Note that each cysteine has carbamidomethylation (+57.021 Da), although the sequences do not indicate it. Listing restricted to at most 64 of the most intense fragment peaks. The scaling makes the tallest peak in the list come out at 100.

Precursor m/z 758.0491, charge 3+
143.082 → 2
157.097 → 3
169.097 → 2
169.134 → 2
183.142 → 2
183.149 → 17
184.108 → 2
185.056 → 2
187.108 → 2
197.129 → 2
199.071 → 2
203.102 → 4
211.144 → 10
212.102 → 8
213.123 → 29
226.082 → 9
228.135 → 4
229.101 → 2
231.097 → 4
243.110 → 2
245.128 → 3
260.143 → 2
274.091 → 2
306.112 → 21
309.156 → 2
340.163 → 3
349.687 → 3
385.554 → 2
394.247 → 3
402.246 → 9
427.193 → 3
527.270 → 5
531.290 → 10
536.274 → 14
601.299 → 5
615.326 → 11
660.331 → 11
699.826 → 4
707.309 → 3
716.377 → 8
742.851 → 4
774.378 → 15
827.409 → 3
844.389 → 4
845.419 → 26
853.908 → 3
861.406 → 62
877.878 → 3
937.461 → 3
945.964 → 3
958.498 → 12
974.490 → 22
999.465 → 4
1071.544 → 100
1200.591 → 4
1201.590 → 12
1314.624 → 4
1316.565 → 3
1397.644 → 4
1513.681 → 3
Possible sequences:
1. AAMKNVTELNEPLSNEERNL, probability 0.99
Calculated monoisotopic mass: 2271.1165 Da | Mass error: +3.9 ppm | Cleavages seen: 13 of 19 | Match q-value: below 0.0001 | Species: Mus musculus
Peak annotations:
143.082: b2
183.149: int. PL-CO
203.102: int. TE-CO
211.144: int. PL
228.135: y2-H2O
231.097: int. TE
260.143: int. MK
349.687: b7-H2O²⁺
402.246: y3
527.270: y9-H2O²⁺
531.290: y4
536.274: y9²⁺
601.299: b11²⁺
615.326: b6
660.331: y5
716.377: b7
774.378: y6
827.409: b8-H2O
844.389: y7-NH3
845.419: b8
861.406: y7
958.498: b9
974.490: y8
1071.544: y9
1200.591: y10
1201.590: b11
1314.624: y11

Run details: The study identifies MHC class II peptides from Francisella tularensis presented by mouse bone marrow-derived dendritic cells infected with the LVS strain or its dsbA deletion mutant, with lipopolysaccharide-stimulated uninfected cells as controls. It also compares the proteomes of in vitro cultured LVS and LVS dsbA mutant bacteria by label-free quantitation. No protease step here; the peptides were measured undigested. Instrument of acquisition: Q Exactive.